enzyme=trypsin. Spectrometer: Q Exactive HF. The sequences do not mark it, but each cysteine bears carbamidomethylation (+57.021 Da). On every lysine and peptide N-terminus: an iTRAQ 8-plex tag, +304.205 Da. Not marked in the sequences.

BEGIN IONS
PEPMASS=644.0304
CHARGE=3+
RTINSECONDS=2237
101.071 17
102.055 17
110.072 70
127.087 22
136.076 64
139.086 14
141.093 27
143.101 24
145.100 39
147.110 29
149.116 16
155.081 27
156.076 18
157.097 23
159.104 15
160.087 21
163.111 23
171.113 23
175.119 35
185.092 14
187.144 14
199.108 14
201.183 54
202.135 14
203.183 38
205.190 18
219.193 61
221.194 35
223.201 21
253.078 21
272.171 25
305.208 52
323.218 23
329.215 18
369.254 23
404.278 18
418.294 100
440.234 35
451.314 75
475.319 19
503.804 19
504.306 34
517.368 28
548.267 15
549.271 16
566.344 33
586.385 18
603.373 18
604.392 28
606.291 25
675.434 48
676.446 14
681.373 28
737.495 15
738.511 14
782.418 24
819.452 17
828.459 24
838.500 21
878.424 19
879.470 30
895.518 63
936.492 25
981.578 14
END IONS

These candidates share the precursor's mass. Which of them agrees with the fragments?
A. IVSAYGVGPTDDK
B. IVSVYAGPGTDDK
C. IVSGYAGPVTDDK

A

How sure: firm, 99%
Annotation:
immonium Y	136.076
b1	418.294
y5^2	440.234
y1	451.314
b2	517.368
y2	566.344
b3-18	586.385
b3	604.392
b4	675.434
y3	681.373
y4	782.418
b5	838.500
y5	879.470
b6	895.518
y6	936.492